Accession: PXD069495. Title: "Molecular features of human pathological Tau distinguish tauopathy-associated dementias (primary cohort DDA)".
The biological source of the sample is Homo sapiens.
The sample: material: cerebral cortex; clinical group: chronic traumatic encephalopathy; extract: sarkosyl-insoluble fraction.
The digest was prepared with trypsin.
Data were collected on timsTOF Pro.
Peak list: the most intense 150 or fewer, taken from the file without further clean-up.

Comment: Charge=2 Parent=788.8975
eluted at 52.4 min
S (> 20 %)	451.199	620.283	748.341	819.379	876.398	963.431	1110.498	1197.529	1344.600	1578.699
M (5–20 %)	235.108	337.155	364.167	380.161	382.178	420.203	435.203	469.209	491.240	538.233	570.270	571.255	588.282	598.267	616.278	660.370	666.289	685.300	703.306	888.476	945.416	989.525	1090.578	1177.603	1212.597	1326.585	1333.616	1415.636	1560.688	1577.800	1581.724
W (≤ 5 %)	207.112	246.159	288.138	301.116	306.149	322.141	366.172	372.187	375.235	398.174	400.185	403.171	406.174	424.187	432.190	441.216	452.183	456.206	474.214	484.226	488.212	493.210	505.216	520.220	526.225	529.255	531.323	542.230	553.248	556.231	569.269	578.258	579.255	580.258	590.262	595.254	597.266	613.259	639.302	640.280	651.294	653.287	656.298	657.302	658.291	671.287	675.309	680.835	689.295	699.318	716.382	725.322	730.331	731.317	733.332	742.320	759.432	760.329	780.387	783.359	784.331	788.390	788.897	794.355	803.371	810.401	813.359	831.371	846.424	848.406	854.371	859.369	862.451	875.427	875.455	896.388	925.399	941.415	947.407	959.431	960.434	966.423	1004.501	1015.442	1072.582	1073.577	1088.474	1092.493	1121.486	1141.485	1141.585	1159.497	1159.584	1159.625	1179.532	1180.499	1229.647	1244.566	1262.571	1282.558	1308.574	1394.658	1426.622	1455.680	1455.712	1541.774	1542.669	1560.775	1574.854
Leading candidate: GENVSTTEVEGVLSR
Conf.: 0.90
Calculated mass: 1575.7740 Da
Cleavages seen: 9 of 14
Source protein: Long-chain fatty acid transport protein 1 (SLC27A1, Q6PCB7)
Location: 516-530
Species: Homo sapiens
Neutral mass: 1575.780 Da
Order not fixed by the main ion series: G1-N3, G11-V12, L13-R15
Fragment matches: 301.12 = b3, 372.19 = a4, 375.24 = y3, 382.18 = b4-H2O, 400.19 = b4, 469.21 = b5-H2O, 531.32 = y5, 660.37 = y6, 671.29 = b7-H2O, 759.43 = y7, 780.39 = precursor-NH3^2, 788.90 = precursor^2, 888.48 = y8, 989.53 = y9, 1072.58 = y10-H2O, 1090.58 = y10, 1159.58 = y11-H2O, 1177.60 = y11